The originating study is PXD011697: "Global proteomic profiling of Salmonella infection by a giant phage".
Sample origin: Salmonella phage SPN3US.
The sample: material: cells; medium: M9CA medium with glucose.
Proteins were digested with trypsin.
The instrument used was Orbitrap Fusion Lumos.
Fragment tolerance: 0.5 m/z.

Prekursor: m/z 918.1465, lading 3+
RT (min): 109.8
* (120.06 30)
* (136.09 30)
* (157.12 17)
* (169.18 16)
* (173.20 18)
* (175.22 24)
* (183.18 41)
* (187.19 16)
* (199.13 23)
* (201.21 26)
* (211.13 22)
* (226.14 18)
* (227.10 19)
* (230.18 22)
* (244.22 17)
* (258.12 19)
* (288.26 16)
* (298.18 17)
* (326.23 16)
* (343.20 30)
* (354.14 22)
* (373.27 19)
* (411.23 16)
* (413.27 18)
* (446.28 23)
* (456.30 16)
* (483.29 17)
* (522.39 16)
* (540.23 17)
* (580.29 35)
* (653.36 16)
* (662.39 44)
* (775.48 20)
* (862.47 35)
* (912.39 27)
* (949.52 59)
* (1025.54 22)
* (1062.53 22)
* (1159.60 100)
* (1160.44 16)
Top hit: AWDPQQGEILLNDLPLSSLSESALR
P(correct): 99%
Modified residues: none
Formula: C121H194N32O41
Monoisotopic mass: 2751.4079 Da
Matched intensity: 52%
Bond coverage: 13 of 24
Neutral mass: 2751.418 Da
Residues the ladder does not order: A1-W2, P4-E8, L10-L14, S20-E21, S22-A23
Peak assignments:
| m/z | ion |
|---|---|
| 175.22 | y1 |
| 288.26 | y2 |
| 446.28 | y4 |
| 662.39 | y6 |
| 775.48 | y7 |
| 862.47 | y8 |
| 949.52 | y9 |
| 1062.53 | y10 |
| 1159.60 | y11 |
| 258.12 | b2 |
| 373.27 | b3 |
| 912.39 | b8 |
| 1025.54 | b9 |
| 157.12 | y1-H2O |
| 230.18 | a2 |
| 580.29 | b5-H2O or y11^2+ |
| 1160.44 | y11 isotope |